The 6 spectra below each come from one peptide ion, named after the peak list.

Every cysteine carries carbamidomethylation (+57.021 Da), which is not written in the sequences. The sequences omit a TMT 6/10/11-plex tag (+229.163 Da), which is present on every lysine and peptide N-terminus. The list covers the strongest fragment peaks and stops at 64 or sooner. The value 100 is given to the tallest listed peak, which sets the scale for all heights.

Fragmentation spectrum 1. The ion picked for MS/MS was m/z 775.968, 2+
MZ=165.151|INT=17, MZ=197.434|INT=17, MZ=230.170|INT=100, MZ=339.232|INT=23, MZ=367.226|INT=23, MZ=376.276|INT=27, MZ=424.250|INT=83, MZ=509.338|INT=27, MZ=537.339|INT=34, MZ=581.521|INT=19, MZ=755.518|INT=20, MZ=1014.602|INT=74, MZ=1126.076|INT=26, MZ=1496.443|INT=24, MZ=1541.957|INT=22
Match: HGIPLEEVAK
P(correct): 0.90
Other possibilities: none
Formula: C65[13C]8H121N15[15N]2O19
Monoisotopic mass: 1549.9234 Da
Protein's organism: Homo sapiens
Order not shown by the fragments: P4-A9
Ions assigned:
- 230.170: whole tag
- 339.232: a1
- 367.226: b1
- 376.276: y1
- 424.250: b2
- 509.338: a3
- 537.339: b3
- 1014.602: y7

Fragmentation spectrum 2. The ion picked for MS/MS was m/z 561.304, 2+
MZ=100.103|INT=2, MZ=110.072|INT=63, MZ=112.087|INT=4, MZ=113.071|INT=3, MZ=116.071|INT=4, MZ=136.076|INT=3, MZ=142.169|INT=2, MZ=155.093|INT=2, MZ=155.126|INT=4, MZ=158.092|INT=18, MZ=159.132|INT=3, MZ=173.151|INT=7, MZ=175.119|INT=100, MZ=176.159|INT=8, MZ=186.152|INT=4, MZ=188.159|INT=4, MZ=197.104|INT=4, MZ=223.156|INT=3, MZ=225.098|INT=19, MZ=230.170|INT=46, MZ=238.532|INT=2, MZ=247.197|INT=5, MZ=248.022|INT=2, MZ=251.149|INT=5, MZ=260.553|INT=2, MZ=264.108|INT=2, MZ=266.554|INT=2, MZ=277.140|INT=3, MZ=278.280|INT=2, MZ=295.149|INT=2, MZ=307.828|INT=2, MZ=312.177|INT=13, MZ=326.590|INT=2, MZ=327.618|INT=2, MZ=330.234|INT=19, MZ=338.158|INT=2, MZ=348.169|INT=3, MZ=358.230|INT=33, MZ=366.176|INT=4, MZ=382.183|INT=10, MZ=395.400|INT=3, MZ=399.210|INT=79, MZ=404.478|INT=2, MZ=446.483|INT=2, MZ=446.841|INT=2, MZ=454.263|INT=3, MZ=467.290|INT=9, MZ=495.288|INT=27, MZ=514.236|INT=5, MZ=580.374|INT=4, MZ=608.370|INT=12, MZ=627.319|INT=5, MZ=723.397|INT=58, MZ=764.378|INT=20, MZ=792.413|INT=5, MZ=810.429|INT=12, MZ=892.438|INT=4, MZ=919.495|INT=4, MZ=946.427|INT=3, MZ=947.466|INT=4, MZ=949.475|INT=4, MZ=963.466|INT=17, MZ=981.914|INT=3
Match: QHLDSHR
P(correct): 0.99
Other possibilities: none
Formula: C44[13C]4H77N16[15N]O14
Monoisotopic mass: 1120.5940 Da
Protein's organism: Homo sapiens
Order not shown by the fragments: none
Ions assigned:
- 110.072: H immonium
- 112.087: R-NH3 immonium
- 158.092: y1-NH3
- 175.119: y1
- 197.104: int. SH-CO
- 223.156: int. HL-CO
- 225.098: int. SH
- 230.170: whole tag
- 251.149: int. HL
- 295.149: y2-NH3
- 312.177: y2
- 330.234: a1
- 358.230: b1
- 366.176: int. HLD
- 382.183: y3-NH3
- 399.210: y3
- 467.290: a2
- 495.288: b2
- 514.236: y4
- 580.374: a3
- 608.370: b3
- 627.319: y5
- 723.397: b4
- 764.378: y6
- 792.413: b5-H2O
- 810.429: b5

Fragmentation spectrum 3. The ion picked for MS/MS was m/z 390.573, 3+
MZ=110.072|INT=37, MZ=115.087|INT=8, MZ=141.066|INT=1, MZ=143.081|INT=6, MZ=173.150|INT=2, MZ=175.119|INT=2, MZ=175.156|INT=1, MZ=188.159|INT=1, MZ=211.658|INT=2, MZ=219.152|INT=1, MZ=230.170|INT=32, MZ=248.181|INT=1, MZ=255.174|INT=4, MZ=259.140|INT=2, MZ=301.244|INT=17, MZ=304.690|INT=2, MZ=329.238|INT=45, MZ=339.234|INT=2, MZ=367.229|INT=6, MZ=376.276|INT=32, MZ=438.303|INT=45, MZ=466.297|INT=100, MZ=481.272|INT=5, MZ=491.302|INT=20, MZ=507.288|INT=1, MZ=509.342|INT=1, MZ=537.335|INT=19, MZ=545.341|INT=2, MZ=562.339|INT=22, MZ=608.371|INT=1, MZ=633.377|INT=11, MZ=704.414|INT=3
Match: VHAAADK
P(correct): 0.99
Other possibilities: none
Formula: C46[13C]8H90N12[15N]2O14
Monoisotopic mass: 1168.6970 Da
Protein's organism: Homo sapiens
Order not shown by the fragments: none
Ions assigned:
- 110.072: H immonium
- 115.087: int. AA-CO
- 143.081: int. AA
- 230.170: whole tag
- 301.244: a1
- 304.690: b4++
- 329.238: b1
- 376.276: y1
- 438.303: a2
- 466.297: b2
- 491.302: y2
- 509.342: a3
- 537.335: b3
- 562.339: y3
- 608.371: b4
- 633.377: y4
- 704.414: y5

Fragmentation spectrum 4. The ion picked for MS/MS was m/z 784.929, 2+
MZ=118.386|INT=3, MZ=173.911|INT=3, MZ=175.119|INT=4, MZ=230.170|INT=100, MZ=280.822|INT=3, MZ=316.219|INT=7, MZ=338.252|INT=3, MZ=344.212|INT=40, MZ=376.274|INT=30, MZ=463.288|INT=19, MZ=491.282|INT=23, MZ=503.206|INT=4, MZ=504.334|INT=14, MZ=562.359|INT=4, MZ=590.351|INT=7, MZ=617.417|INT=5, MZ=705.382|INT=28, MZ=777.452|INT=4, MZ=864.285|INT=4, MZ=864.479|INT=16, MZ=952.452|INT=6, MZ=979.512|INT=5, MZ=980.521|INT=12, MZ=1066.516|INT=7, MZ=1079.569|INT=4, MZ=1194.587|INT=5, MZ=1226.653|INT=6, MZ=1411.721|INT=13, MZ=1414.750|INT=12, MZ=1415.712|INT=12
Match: NFVDSCLQK
P(correct): 0.99
Other possibilities: none
Formula: C63[13C]8H115N15[15N]2O20S
Monoisotopic mass: 1567.8434 Da
Order not shown by the fragments: none
Ions assigned:
- 230.170: whole tag
- 316.219: a1
- 344.212: b1
- 376.274: y1
- 463.288: a2
- 491.282: b2
- 504.334: y2
- 562.359: a3
- 590.351: b3
- 617.417: y3
- 705.382: b4
- 777.452: y4
- 864.479: y5
- 952.452: b6
- 979.512: y6

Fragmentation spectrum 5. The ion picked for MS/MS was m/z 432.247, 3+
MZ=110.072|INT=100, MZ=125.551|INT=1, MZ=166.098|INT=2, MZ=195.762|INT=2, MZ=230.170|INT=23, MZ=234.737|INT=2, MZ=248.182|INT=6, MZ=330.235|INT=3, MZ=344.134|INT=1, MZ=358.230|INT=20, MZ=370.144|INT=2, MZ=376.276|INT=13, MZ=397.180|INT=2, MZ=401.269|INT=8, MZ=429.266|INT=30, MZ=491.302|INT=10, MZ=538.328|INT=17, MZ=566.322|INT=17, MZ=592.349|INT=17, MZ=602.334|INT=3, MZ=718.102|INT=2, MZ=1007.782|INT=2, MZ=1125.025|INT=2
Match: QAHHTDK
P(correct): 0.99
Other possibilities: none
Formula: C50[13C]8H93N15[15N]2O16
Monoisotopic mass: 1293.7195 Da
Protein's organism: Homo sapiens
Order not shown by the fragments: none
Ions assigned:
- 110.072: H immonium
- 230.170: whole tag
- 330.235: a1
- 358.230: b1
- 376.276: y1
- 401.269: a2
- 429.266: b2
- 491.302: y2
- 538.328: a3
- 566.322: b3
- 592.349: y3

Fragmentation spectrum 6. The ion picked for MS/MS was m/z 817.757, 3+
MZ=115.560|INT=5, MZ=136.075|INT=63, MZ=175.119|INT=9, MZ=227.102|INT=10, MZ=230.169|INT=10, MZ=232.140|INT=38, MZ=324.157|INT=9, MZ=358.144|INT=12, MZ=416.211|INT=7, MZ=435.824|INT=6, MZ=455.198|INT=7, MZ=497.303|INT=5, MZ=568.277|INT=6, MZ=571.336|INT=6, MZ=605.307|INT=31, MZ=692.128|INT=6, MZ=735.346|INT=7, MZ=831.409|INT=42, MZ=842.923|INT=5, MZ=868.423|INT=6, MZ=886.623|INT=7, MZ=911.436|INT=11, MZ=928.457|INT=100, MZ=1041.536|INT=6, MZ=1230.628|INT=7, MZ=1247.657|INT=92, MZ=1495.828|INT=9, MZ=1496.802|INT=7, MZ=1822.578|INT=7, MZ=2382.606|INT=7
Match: RTTLCGTLDYLPPEMIEGR
P(correct): 0.90
Other possibilities: none
Formula: C103[13C]4H176N27[15N]O33S2
Monoisotopic mass: 2450.2501 Da
Protein's organism: Homo sapiens
Order not shown by the fragments: R1-D9, P13-E14, M15-E17
Ions assigned:
- 136.075: Y immonium
- 175.119: y1
- 227.102: int. PE
- 230.169: whole tag
- 232.140: y2
- 324.157: int. PPE
- 358.144: int. PEM
- 416.211: y7++
- 455.198: int. PPEM
- 568.277: int. PPEMI
- 571.336: b3-NH3
- 605.307: y5
- 831.409: y7
- 911.436: y8-NH3
- 928.457: y8
- 1041.536: y9
- 1230.628: b9-NH3
- 1247.657: b9

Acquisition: Material from Homo sapiens was analysed. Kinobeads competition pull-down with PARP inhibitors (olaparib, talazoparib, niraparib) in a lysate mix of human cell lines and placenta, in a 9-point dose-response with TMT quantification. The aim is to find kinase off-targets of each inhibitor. Lysate mix (HEK293, K-562, placenta, HepG2) incubated with kinobeads and inhibitor dose series (30 uM start, 5-fold dilution); TMT labelled, no offline fractionation, Orbitrap LC-MS/MS. Proteins were proteolysed with trypsin.